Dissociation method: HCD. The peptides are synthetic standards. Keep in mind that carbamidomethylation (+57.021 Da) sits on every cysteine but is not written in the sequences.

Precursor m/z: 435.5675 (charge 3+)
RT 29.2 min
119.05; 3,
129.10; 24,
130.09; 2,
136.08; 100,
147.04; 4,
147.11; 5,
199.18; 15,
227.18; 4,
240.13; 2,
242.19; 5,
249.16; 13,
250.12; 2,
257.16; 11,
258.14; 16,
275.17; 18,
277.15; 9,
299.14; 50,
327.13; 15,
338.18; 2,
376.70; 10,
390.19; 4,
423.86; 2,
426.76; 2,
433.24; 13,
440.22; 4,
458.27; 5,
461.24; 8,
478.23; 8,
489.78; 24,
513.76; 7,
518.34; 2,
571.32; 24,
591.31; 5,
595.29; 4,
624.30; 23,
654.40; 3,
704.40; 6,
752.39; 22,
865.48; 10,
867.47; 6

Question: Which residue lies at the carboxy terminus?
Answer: Lysine (K).

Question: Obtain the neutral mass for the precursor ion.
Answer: The m/z less the proton mass (1.00728), all multiplied by 3, is 1303.681 Da.

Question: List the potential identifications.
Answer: {"YYIIKYADQK": 0.99}

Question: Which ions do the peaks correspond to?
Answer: {"y1": 147.11, "y2": 275.17, "y3": 390.19, "y4": 461.24, "y5": 624.30, "y6": 752.39, "y6^2": 376.70, "y7": 865.48, "y7^2": 433.24, "y8^2": 489.78, "y9^2": 571.32, "b2": 327.13, "b3": 440.22, "y1-18": 129.10, "y1-17": 130.09, "y2-18": 257.16, "y2-17": 258.14, "a2": 299.14, "int II-28": 199.18, "int II": 227.18, "int IK": 242.19, "int YI-28": 249.16, "int YI": 277.15, "int KYAD": 478.23, "immonium Y": 136.08}

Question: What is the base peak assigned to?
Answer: Ion immonium Y is the peak at m/z 136.08: the immonium ion of tyrosine.